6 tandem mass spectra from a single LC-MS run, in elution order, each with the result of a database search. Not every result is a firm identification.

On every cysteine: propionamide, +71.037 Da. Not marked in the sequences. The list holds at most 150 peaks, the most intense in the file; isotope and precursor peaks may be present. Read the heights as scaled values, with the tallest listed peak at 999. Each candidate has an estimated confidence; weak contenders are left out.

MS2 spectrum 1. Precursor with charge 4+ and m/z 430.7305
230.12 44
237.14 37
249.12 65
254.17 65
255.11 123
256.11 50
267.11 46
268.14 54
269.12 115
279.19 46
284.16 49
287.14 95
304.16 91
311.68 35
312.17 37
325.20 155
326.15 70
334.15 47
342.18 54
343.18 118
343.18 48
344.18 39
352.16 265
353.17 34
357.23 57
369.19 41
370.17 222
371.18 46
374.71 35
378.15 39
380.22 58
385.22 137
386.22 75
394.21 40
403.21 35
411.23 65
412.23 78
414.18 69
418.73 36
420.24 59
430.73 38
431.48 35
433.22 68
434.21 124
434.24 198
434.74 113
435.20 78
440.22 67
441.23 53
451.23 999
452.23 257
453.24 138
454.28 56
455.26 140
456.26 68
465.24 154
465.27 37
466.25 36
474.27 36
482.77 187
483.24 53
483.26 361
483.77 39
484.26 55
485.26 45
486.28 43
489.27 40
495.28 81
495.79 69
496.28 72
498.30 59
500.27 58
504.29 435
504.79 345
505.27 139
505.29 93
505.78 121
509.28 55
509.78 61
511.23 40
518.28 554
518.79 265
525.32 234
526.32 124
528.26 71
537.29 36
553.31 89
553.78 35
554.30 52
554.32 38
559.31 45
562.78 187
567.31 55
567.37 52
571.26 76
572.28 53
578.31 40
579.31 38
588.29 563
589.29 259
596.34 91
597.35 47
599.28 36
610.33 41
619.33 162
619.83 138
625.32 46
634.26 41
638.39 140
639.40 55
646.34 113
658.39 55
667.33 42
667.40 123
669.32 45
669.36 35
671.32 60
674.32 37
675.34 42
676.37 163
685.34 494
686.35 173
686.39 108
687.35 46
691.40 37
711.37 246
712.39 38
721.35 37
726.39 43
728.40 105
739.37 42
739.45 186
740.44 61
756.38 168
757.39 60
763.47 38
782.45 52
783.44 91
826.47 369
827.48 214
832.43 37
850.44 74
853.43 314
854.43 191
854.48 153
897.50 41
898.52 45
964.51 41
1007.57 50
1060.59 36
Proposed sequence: QAS(-18.01)TLIDRPAPHFER
Probability: 0.65
Lower-ranked matches: QAST(-18.01)LIDRPAPHFER (prob. 0.25)
Localization is not certain.
Measured neutral mass: 1718.893 Da
What each peak is (top candidate): [(304.16, "y2"), (451.23, "y3"), (588.29, "y4"), (685.34, "y5"), (343.18, "y5 2+"), (756.38, "y6"), (853.43, "y7"), (505.27, "y8 2+"), (562.78, "y9 2+"), (619.33, "y10 2+"), (726.39, "y12 2+"), (269.12, "b3"), (370.17, "b4"), (483.26, "b5"), (596.34, "b6"), (711.37, "b7"), (434.24, "b8 2+"), (482.77, "b9 2+"), (518.28, "b10 2+"), (287.14, "y2-NH3"), (433.22, "y3-H2O"), (434.21, "y3-NH3"), (571.26, "y4-NH3"), (667.33, "y5-H2O"), (553.78, "y9-H2O 2+"), (610.33, "y10-H2O 2+"), (352.16, "b4-H2O"), (465.24, "b5-H2O"), (850.44, "b8-NH3"), (509.28, "b10-H2O 2+"), (342.18, "a4"), (455.26, "a5"), (430.73, "precursor 4+"), (284.16, "internal S(-18.01)TL"), (325.20, "internal RPA"), (369.19, "internal DRP"), (385.22, "internal IDR"), (403.21, "internal PAPH"), (414.18, "internal HFE"), (440.22, "internal DRPA"), (498.30, "internal LIDR"), (353.17, "b4-H2O isotope"), (371.18, "b4 isotope"), (386.22, "internal IDR isotope"), (434.74, "b8 2+ isotope"), (452.23, "y3 isotope"), (453.24, "y3 2nd isotope"), (505.78, "y8 2+ isotope"), (509.78, "b10-H2O 2+ isotope"), (518.79, "b10 2+ isotope"), (589.29, "y4 isotope"), (597.35, "b6 isotope"), (619.83, "y10 2+ isotope"), (686.35, "y5 isotope"), (687.35, "y5 2nd isotope"), (854.43, "y7 isotope")]

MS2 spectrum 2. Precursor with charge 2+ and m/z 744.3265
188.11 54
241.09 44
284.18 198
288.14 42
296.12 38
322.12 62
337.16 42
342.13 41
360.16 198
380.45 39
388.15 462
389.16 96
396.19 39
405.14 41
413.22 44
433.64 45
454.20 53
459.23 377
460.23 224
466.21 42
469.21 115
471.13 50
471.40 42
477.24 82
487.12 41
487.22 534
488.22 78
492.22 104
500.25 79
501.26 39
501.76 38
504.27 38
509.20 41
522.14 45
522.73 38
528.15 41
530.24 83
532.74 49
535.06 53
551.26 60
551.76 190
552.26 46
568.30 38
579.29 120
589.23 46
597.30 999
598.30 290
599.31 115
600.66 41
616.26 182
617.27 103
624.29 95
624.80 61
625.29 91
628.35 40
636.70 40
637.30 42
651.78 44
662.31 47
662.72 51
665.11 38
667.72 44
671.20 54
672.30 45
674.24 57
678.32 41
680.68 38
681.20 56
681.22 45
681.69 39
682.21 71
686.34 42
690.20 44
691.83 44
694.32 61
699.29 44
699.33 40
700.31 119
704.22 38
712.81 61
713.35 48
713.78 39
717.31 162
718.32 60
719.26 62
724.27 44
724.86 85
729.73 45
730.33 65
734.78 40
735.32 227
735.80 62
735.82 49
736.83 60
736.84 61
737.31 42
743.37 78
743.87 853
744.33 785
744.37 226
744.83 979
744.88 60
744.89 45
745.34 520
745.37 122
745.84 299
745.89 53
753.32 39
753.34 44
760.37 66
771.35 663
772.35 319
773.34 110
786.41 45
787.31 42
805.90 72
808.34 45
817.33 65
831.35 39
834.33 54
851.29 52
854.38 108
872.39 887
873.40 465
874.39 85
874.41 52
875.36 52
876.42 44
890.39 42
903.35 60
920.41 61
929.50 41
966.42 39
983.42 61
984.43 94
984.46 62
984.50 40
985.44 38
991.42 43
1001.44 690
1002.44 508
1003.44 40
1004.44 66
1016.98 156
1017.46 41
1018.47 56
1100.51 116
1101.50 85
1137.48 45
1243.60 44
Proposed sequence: (-18.01)-EEFVETCPSEHK
Probability: 0.75
Measured neutral mass: 1486.638 Da
What each peak is: [(284.18, "y2"), (413.22, "y3"), (500.25, "y4"), (597.30, "y5"), (771.35, "y6"), (872.39, "y7"), (1001.44, "y8"), (1100.51, "y9"), (624.29, "y10 2+"), (388.15, "b3"), (487.22, "b4"), (616.26, "b5"), (717.31, "b6"), (396.19, "y3-NH3"), (579.29, "y5-H2O"), (753.34, "y6-H2O"), (854.38, "y7-H2O"), (983.42, "y8-H2O"), (492.22, "y8-H2O 2+"), (469.21, "b4-H2O"), (699.29, "b6-H2O"), (360.16, "a3"), (735.32, "precursor-H2O 2+"), (744.33, "precursor 2+"), (477.24, "internal FVET"), (389.16, "b3 isotope"), (488.22, "b4 isotope"), (598.30, "y5 isotope"), (599.31, "y5 2nd isotope"), (617.27, "b5 isotope"), (718.32, "b6 isotope"), (735.82, "precursor-H2O 2+ isotope"), (744.83, "precursor 2+ isotope"), (745.34, "precursor 2+ 2nd isotope"), (745.84, "precursor 2+ 3rd isotope"), (772.35, "y6 isotope"), (873.40, "y7 isotope"), (874.41, "y7 2nd isotope"), (1002.44, "y8 isotope"), (1003.44, "y8 2nd isotope"), (1101.50, "y9 isotope")]

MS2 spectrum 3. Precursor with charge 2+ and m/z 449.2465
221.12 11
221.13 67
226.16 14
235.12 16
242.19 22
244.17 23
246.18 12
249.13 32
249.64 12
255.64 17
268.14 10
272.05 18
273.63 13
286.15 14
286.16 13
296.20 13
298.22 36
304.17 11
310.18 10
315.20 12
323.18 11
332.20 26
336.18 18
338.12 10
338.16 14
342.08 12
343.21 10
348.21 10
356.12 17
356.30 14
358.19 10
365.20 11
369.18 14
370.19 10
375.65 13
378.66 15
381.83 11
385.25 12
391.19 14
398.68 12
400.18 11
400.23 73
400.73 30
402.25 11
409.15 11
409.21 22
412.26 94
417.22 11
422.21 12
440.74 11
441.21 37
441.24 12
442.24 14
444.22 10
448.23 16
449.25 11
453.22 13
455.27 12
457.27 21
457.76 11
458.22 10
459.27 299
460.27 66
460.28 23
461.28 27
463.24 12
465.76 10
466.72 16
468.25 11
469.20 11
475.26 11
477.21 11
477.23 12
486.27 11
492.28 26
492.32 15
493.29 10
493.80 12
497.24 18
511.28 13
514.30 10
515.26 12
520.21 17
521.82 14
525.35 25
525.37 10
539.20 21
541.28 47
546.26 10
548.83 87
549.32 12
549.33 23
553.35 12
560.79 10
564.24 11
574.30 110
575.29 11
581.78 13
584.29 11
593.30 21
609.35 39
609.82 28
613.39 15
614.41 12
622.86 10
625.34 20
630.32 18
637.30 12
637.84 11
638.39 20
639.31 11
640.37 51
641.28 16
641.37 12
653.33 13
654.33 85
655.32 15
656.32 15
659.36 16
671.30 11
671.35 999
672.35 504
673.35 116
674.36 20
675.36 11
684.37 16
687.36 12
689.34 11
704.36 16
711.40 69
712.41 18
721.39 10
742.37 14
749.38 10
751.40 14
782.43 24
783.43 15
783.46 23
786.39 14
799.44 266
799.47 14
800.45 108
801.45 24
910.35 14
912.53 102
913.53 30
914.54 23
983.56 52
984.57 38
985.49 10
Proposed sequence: WADIPAPK
Probability: 0.90
Molecular formula: C43H64N10O11
Measured neutral mass: 896.478 Da
Cleavage: one end was not made by the enzyme
What each peak is: [(244.17, "y2"), (315.20, "y3"), (412.26, "y4"), (525.35, "y5"), (640.37, "y6"), (711.40, "y7"), (654.33, "b6"), (226.16, "y2-H2O"), (440.74, "precursor-NH3 2+"), (441.24, "precursor-NH3 2+ isotope"), (641.37, "y6 isotope"), (712.41, "y7 isotope")]

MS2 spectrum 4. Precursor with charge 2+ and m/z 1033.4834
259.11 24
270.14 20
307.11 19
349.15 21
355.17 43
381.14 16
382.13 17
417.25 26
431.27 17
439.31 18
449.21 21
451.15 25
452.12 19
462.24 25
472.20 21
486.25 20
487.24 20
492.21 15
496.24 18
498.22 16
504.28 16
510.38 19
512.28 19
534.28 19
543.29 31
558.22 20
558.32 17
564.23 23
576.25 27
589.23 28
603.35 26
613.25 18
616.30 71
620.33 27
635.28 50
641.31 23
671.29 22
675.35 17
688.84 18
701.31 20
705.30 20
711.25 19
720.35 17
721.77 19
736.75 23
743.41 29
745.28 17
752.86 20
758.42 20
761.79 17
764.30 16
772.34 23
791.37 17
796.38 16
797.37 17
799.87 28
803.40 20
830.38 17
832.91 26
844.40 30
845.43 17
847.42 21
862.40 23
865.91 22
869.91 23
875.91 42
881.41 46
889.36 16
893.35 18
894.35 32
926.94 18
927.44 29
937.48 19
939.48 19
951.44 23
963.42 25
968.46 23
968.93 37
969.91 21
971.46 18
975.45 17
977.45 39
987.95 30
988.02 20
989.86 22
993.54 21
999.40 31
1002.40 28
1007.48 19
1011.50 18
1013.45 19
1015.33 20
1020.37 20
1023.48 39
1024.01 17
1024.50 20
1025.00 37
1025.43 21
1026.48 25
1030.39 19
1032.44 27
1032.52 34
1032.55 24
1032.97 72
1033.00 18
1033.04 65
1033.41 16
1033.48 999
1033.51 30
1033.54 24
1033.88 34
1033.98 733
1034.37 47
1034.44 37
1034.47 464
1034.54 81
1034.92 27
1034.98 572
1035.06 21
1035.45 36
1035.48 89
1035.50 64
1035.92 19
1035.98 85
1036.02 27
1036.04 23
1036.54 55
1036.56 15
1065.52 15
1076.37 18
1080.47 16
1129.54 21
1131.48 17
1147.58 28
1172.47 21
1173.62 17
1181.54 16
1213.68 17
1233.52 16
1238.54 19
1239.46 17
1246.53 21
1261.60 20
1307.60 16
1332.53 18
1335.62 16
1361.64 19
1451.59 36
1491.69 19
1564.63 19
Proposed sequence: LGDYDAEEHVGNYVSELR
Probability: 0.45
Measured neutral mass: 2064.952 Da
What each peak is: [(417.25, "y3"), (504.28, "y4"), (603.35, "y5"), (937.48, "y8"), (1036.54, "y9"), (1173.62, "y10"), (449.21, "b4"), (564.23, "b5"), (635.28, "b6"), (764.30, "b7"), (893.35, "b8"), (1030.39, "b9"), (1033.48, "precursor 2+")]

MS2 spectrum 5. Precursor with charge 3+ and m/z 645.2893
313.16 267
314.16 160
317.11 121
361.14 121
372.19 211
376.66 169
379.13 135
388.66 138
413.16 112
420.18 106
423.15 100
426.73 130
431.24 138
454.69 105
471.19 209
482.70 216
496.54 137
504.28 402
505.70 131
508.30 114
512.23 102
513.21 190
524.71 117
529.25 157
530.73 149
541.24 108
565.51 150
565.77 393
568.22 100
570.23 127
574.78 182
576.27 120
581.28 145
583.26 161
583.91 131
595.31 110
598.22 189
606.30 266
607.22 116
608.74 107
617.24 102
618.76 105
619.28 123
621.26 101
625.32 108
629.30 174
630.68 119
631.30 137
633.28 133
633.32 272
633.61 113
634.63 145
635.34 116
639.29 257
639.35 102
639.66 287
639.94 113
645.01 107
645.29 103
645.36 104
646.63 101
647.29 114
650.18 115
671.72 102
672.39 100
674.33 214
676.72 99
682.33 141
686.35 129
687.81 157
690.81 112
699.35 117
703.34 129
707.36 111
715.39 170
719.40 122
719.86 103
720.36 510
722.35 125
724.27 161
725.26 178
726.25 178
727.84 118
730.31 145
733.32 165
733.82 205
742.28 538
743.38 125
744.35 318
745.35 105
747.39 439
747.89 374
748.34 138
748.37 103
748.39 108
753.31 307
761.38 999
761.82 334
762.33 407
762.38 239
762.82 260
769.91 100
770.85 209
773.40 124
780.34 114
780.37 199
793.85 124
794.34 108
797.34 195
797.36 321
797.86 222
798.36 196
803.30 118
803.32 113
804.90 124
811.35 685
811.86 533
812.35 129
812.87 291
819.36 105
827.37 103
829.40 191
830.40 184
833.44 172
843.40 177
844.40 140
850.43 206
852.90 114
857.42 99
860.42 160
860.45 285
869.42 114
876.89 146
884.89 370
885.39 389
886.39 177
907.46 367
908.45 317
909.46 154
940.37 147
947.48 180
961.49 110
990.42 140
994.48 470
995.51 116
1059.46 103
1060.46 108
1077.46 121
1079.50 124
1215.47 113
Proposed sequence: DNSGSHGSPTSGMLHGVFF
Probability: 0.99
Molecular formula: C83H120N24O28S
Measured neutral mass: 1932.846 Da
Cleavage: one end was not made by the enzyme
What each peak is: [(313.16, "y2"), (606.30, "y5"), (719.40, "y6"), (850.43, "y7"), (907.46, "y8"), (994.48, "y9"), (852.90, "y17 2+"), (317.11, "b3"), (598.22, "b6"), (742.28, "b8"), (420.18, "b9 2+"), (940.37, "b10"), (1215.47, "b13"), (733.32, "b15 2+"), (761.82, "b16 2+"), (811.35, "b17 2+"), (884.89, "b18 2+"), (631.30, "y12-H2O 2+"), (724.27, "b8-H2O"), (725.26, "b8-NH3"), (505.70, "b11-NH3 2+"), (753.31, "b16-NH3 2+"), (570.23, "a6"), (639.29, "precursor-H2O 3+"), (645.29, "precursor 3+"), (733.82, "b15 2+ isotope"), (762.33, "b16 2+ isotope"), (762.82, "b16 2+ 2nd isotope"), (885.39, "b18 2+ isotope")]

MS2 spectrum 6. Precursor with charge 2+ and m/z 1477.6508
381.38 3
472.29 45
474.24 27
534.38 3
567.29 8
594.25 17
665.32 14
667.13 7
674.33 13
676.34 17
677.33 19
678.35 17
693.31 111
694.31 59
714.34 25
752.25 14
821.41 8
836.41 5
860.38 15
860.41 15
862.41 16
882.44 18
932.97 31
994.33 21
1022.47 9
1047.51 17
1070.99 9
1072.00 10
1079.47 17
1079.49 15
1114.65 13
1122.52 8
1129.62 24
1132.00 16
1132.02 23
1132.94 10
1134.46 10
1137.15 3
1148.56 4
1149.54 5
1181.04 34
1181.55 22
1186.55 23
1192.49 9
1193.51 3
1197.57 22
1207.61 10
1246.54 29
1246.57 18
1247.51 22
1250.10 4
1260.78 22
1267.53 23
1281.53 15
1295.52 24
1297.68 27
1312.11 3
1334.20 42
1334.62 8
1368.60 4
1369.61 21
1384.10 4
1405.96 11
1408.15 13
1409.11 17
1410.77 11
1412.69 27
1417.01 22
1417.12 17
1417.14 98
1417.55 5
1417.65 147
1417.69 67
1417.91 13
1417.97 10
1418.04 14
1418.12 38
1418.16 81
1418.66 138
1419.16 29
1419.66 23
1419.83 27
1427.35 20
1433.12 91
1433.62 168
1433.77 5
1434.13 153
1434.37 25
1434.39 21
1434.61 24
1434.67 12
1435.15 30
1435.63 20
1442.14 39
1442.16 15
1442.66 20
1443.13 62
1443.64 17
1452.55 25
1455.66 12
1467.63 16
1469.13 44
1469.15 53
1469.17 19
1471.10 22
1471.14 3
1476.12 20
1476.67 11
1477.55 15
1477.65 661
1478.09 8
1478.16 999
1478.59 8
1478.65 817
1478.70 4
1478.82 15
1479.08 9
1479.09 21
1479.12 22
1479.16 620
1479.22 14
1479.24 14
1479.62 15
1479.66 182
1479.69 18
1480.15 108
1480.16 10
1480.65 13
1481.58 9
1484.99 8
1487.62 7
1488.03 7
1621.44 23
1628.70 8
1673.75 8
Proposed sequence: unassigned
Measured neutral mass: 2953.287 Da

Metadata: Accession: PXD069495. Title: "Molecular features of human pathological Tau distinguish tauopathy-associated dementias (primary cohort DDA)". Sample source (organism): Homo sapiens. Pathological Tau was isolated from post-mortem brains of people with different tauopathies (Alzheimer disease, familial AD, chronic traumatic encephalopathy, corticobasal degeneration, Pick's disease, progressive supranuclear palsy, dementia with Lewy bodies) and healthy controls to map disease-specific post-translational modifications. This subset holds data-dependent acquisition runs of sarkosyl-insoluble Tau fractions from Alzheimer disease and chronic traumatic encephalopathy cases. Experimental condition: material: cerebral cortex; clinical group: chronic traumatic encephalopathy; extract: sarkosyl-insoluble fraction. Digested with trypsin. The instrument was timsTOF Pro.